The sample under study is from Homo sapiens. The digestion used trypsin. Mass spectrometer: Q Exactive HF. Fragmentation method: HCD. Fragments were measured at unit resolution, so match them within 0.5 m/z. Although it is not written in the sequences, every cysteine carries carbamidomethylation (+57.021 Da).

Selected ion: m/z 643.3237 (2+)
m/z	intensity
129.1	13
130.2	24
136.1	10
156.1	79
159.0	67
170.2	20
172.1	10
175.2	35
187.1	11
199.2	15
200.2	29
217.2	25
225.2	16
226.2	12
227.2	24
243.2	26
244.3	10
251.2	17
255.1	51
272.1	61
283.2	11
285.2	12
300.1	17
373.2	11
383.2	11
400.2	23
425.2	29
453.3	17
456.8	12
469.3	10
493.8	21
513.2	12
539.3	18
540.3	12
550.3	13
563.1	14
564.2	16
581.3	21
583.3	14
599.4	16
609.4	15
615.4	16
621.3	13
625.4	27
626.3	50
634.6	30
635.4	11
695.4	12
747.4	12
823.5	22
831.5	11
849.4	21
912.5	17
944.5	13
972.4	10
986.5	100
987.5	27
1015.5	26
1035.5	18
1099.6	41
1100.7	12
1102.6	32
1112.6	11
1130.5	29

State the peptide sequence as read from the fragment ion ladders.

A precursor at m/z 643.3237 with charge 2+ means a neutral mass of 1284.633 Da.

y series read C-terminus first; origin at water plus a proton (19.018):
y1 156.1: +137.1 = H
y2 243.2: +87.1 = S
y(n) 539.3: +296.1 = a stretch of undetermined residues
y(n) 695.4: +156.1 = R
y(n) 823.5: +128.1 = K/Q
y(n) 986.5: +163.0 = Y
y(n) 1099.6: +113.1 = L/I
Difference between MH+ and the last y ion: 186.0 = W

b fragments, read from the N-terminus, starting with one proton (1.007):
b2 300.1: +299.1 = possibly L/I + W (order not shown)
b(n) 747.4: +447.3 = a stretch of undetermined residues
b(n) 972.4: +225.0 = possibly K/Q + P (order not shown)
b(n) 1130.5: +158.1 = possibly A + S, or G + T (order not shown)
Taking water and the last b ion from MH+ leaves 137.1 = H

Given the precursor mass, the b ion at 972.4 and the y ion at 243.2 break bonds that are 71.0 apart: A

That gives WLY(K/Q)R[225.0 Da]ASH; these steps do not settle the rest. L stands for leucine or isoleucine, which have the same mass.

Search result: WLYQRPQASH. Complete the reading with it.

- PQ: calculated 225.111, observed 225.0
The peptide's calculated mass is 1284.636 Da.

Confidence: confident
Matched peaks:
986.5 → y8
156.1 → y1
272.1 → a2
1099.6 → y9
634.6 → precursor-H2O 2+
1130.5 → b9
425.2 → y4-NH3
987.5 → y8 13C
243.2 → y2
823.5 → y7
493.8 → y8 2+
539.3 → y5
300.1 → b2
550.3 → y9 2+
944.5 → a7
747.4 → b5
1100.7 → y9 13C
695.4 → y6
1112.6 → b9-H2O
136.1 → imm(Y)
972.4 → b7